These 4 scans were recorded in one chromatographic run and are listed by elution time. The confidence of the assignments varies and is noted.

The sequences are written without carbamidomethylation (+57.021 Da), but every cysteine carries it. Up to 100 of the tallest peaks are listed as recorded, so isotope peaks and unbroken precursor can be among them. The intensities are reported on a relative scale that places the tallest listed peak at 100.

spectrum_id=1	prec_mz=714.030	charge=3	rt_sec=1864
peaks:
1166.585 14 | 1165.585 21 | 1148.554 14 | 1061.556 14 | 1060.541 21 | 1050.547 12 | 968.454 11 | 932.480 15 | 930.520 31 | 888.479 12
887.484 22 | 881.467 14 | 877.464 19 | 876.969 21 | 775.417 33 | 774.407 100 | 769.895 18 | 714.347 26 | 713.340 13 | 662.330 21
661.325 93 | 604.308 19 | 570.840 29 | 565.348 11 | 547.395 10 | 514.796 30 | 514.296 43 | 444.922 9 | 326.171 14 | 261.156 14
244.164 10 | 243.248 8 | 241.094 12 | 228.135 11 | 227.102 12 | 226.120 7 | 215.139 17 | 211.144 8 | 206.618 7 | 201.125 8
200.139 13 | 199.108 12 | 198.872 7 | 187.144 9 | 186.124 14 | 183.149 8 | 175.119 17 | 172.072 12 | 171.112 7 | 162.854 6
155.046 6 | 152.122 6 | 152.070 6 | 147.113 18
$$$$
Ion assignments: 175.12 [y1], 604.31 [y5], 661.33 [y6], 774.41 [y7], 887.48 [y8], 1050.55 [y9], 1165.59 [y10], 769.90 [y14²⁺], 876.97 [y16²⁺], 172.07 [b2], 1148.55 [y10-NH3], 932.48 [y17-NH3²⁺], 155.05 [b2-NH3], 241.09 [b3-H2O], 171.11 [int LG], 186.12 [int GK], 187.14 [int TL-CO], 215.14 [int TL], 662.33 [y6 isotope], 775.42 [y7 isotope], 877.46 [y16²⁺ isotope], 1166.59 [y10 isotope]
Assignment: NGSQTLTSGKDYILGNESVR via the M+1 peak
Estimated confidence: very high, 99%
Chemical formula: C89H147N27O34
Species: Anaerostipes caccae
Observed mass: 2139.068 Da (M+1 peak)

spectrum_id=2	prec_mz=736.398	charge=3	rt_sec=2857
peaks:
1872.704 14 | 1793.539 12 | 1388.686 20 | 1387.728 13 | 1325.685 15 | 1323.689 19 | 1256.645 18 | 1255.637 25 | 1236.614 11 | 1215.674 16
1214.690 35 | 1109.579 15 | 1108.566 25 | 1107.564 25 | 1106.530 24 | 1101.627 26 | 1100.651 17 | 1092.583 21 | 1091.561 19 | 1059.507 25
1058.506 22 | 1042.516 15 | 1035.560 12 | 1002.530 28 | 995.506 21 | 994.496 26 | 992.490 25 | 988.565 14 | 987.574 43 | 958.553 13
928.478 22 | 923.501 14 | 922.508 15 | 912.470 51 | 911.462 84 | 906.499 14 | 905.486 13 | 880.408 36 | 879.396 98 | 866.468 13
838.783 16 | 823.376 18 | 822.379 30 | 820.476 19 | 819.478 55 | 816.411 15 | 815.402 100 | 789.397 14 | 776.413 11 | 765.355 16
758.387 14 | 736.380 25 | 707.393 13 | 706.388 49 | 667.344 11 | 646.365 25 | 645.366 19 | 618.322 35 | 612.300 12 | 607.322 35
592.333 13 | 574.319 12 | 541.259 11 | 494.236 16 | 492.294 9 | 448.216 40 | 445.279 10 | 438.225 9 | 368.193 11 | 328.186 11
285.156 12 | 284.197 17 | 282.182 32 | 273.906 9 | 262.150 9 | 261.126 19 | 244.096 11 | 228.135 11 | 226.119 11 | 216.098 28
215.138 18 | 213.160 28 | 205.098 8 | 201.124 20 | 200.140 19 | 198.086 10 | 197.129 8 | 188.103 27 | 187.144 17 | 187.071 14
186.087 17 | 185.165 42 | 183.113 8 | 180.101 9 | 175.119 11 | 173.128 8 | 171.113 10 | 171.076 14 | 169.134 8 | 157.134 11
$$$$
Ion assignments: 175.12 [y1], 448.22 [y4], 618.32 [y6], 765.36 [y7], 822.38 [y8], 879.40 [y9], 992.49 [y10], 1106.53 [y11], 213.16 [b2], 328.19 [b3], 706.39 [b7], 819.48 [b8], 987.57 [b10], 1100.65 [b11], 1214.69 [b12], 216.10 [y4-NH3²⁺], 815.40 [y9-CH4SO], 185.17 [a2], 228.14 [int IGG], 282.18 [int IPA], 285.16 [int NIG], 707.39 [b7 isotope], 816.41 [y9-CH4SO isotope], 820.48 [b8 isotope], 823.38 [y8 isotope]
Assignment: IVDLGAHIPAINIGGM[Oxidation]GISGER via the M+1 peak
Estimated confidence: very high, 99%
Chemical formula: C95H160N28O30S
Species: Anaerostipes caccae
Observed mass: 2206.172 Da (M+1 peak)

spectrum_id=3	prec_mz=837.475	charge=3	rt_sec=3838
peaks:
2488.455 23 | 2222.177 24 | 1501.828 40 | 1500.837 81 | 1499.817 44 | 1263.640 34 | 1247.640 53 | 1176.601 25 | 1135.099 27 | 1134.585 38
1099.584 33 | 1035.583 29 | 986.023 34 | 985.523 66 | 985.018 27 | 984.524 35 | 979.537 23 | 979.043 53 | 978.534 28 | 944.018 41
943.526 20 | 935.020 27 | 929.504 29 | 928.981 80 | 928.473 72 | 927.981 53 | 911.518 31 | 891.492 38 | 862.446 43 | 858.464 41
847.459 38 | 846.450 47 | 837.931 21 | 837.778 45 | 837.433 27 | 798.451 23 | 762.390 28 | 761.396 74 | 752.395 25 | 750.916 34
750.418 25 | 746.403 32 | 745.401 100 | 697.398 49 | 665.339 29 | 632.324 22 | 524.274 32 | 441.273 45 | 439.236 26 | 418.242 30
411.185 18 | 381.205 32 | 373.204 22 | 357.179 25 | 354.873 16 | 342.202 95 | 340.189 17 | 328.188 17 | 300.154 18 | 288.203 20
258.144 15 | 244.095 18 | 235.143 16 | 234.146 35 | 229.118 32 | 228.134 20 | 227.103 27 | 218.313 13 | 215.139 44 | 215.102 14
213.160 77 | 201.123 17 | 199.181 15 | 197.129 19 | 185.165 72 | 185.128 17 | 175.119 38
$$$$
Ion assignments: 234.15 [y2], 1500.84 [y13], 750.92 [y13²⁺], 858.46 [y15²⁺], 943.53 [y17²⁺], 979.04 [y18²⁺], 1035.58 [y19²⁺], 213.16 [b2], 342.20 [b3], 441.27 [b4], 935.02 [y17-NH3²⁺], 185.17 [a2], 328.19 [int VEV], 979.54 [y18²⁺ isotope], 1501.83 [y13 isotope]
Assignment: LVEVIAGINTPQ[Deamidated]ETVDKIIEISK
Estimated confidence: low, 60%
Runners-up: LVEVIAGIN[Deamidated]TPQETVDKIIEISK (very low, 20%); another sequence or form (very low, 20%)
Observed mass: 2509.403 Da

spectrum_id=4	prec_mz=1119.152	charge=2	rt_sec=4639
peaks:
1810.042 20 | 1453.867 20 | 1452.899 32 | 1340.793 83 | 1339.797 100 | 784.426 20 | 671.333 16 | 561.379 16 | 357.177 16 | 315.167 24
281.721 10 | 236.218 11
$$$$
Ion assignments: 1339.80 [y12], 1452.90 [y13], 315.17 [b3], 671.33 [b6], 784.43 [b7], 357.18 [int IQD], 1340.79 [y12 isotope]
Assignment: ISNIQDILPILEQIVQSGKK via the M+1 peak
Estimated confidence: low, 60%
Runners-up: another sequence or form (low, 40%)
Observed mass: 2236.289 Da (M+1 peak)

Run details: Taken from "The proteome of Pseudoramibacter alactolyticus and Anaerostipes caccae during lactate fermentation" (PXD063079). The study's record names Anaerostipes caccae and Pseudoramibacter alactolyticus. Conditions of this sample: material: cells; time: mid-exponential phase. Enzyme: trypsin. Spectra from Q Exactive, fragmentation method HCD.